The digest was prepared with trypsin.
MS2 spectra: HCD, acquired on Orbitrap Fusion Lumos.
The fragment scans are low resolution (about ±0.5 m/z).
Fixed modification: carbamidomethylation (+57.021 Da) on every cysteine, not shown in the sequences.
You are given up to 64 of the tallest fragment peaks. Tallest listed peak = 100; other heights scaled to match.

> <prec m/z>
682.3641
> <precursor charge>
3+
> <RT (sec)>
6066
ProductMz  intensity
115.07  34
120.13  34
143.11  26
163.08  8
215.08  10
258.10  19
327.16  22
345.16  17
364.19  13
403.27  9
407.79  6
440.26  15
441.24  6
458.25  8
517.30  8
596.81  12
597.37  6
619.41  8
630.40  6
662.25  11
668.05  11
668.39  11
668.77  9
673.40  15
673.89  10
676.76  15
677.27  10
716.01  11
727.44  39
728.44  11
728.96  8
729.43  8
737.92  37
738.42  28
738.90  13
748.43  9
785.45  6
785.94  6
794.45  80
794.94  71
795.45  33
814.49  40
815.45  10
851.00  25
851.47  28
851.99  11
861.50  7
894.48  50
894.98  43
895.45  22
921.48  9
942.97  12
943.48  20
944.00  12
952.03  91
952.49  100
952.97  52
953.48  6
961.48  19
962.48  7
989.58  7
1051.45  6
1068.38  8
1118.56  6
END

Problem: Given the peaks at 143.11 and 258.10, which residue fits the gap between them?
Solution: The match is aspartate (D): gap 114.99, residue mass 115.03.

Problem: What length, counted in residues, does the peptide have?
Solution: 17 residues in total.

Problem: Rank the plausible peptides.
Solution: {"(carb)-VDSLLENLEKIEKEQSK": 0.85, "another sequence or form": 0.15}

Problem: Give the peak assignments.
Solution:
* 115.07 = a1
* 143.11 = b1
* 258.10 = b2
* 327.16 = b3-H2O
* 345.16 = b3
* 407.79 = b7²⁺
* 440.26 = b4-H2O
* 441.24 = b4-H2O iso1
* 458.25 = b4
* 596.81 = y15³⁺
* 619.41 = y5
* 673.40 = y11²⁺
* 676.76 = p-H2O³⁺
* 728.96 = y12-H2O²⁺
* 737.92 = y12²⁺
* 748.43 = y6
* 785.45 = y13-H2O²⁺
* 794.45 = y13²⁺
* 814.49 = b7
* 815.45 = b7 iso1
* 851.47 = y14²⁺
* 861.50 = y7
* 894.48 = y15²⁺
* 952.49 = y16²⁺
* 989.58 = y8
* 1118.56 = y9

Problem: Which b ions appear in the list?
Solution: b1, b2, b3, b4 and b7.

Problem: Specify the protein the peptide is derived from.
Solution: Heterogeneous nuclear ribonucleoprotein C-like 1 (HNRNPCL1, O60812), residues 194 to 210 (shared; other genes: 2).